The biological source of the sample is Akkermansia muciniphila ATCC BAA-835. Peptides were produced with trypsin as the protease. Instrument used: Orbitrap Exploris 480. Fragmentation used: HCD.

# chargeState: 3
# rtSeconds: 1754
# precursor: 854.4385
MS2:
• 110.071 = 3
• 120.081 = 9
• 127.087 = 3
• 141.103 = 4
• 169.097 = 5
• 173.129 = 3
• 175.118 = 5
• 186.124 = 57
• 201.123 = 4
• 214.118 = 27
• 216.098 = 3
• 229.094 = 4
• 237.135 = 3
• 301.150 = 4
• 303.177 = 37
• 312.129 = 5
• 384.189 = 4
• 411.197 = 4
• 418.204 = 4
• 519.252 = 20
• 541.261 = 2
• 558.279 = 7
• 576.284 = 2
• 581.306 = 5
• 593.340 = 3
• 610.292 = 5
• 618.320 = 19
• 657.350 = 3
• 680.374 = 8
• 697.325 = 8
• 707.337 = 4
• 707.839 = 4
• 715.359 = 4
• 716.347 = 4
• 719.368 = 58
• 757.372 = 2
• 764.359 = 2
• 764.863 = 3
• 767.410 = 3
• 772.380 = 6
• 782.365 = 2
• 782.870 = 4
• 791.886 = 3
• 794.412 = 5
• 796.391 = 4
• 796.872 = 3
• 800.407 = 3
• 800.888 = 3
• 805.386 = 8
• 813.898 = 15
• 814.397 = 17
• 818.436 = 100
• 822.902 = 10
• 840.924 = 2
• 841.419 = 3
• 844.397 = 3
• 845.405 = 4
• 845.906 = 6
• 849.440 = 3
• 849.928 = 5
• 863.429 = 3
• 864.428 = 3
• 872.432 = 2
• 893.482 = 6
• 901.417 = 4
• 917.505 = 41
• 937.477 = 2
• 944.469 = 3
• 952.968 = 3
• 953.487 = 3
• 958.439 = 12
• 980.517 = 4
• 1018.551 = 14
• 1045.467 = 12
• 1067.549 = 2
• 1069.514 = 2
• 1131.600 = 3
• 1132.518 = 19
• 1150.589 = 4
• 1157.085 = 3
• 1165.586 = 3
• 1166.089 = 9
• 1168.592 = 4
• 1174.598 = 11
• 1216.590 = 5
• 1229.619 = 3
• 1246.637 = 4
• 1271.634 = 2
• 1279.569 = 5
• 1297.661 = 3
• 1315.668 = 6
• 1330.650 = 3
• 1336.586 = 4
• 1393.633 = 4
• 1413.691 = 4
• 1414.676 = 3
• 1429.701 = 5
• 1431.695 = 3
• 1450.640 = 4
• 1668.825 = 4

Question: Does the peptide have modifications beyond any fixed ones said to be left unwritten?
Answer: No, none.

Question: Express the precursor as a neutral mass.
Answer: 2560.294 Da, the result of (m/z minus 1.00728) times 3.

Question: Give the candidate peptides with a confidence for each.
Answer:
1. NVSTGVVHVSSTFNNTVVTVTDQR - 0.99

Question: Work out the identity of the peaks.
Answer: {"110.07": "imm. H", "120.08": "imm. F", "173.13": "int TV-CO", "175.12": "y1", "186.12": "a2", "201.12": "int TV", "214.12": "b2", "216.10": "int NT", "229.09": "int NN", "237.14": "int VH", "301.15": "b3", "303.18": "y2", "384.19": "b4-H2O", "411.20": "int HVSS", "418.20": "y3", "519.25": "y4", "541.26": "b6-NH3", "576.28": "b12-NH3++", "618.32": "y5", "657.35": "b7", "715.36": "b14++", "719.37": "y6", "772.38": "b15++", "794.41": "b8", "813.90": "b16-H2O++", "814.40": "b16-NH3++", "818.44": "y7", "822.90": "b16++", "863.43": "b17-H2O++", "872.43": "b17++", "893.48": "b9", "917.51": "y8", "944.47": "y17-NH3++", "952.97": "y17++", "980.52": "b10", "1018.55": "y9", "1067.55": "b11", "1150.59": "b12-H2O", "1165.59": "y22-H2O++", "1166.09": "y22-NH3++", "1168.59": "b12", "1174.60": "y22++", "1229.62": "y11-NH3", "1246.64": "y11", "1297.66": "b13-H2O", "1315.67": "b13", "1429.70": "b14", "1668.83": "y15"}
Probably mixed in: GSLGGGFSSGGFSGGSFSR (2+, m/z 854.39): y6 610.29, y7 697.33, y8 844.40, y9 901.42, y10 958.44, y11 1045.47, y13 1279.57, y14 1336.59, y16 1450.64